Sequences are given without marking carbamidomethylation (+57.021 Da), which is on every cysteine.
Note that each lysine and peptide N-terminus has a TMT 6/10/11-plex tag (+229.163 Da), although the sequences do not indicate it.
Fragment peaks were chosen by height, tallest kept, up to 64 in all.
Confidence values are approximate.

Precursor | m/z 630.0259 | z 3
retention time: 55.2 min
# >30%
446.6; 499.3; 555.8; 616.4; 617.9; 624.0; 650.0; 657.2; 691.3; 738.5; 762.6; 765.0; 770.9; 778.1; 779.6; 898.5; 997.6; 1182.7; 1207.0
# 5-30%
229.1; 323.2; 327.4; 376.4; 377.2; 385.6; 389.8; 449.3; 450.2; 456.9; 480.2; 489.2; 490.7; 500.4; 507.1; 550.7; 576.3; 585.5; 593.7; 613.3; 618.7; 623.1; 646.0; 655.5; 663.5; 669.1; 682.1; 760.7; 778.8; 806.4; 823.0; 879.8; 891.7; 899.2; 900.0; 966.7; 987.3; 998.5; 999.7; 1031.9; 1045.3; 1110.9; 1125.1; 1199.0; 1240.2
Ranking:
1. ANELLQVIDSS(-h2o)MK, probability 75%
2. ANELLQVIDS(-h2o)SMK, probability 15%
Explained peaks under the best match: 499.3 -> b7 2+ | 657.2 -> b4 or b10 2+ | 446.6 -> y6 2+ | 555.8 -> b8 2+ | 997.6 -> b7 | 624.0 -> precursor-H2O 3+ | 778.1 -> y5 | 898.5 -> b6 | 691.3 -> b11 2+ | 616.4 -> y9 2+ | 576.3 -> y3 | 998.5 -> b7 isotope | 507.1 -> y2 | 613.3 -> b9 2+ | 389.8 -> y5 2+ | 376.4 -> y1 | 489.2 -> y2-H2O | 663.5 -> y4

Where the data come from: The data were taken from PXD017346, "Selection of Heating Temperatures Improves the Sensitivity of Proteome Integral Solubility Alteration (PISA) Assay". Sample organism: Homo sapiens. The study evaluates how the choice of heating temperatures affects the sensitivity of the proteome integral solubility alteration (PISA) thermal shift assay. Human cell line lysate was treated with a ligand (here 10 mM NAD) or control, heated at selected temperatures (52 and 54 °C), and the soluble fractions were compared by TMT-based quantitative proteomics. Sample conditions: material: cell line lysate. Enzyme used for proteolysis: trypsin. MS instrument: Orbitrap Fusion | fragmentation: CID. Low-resolution MS/MS; allow 0.5 m/z on fragment masses.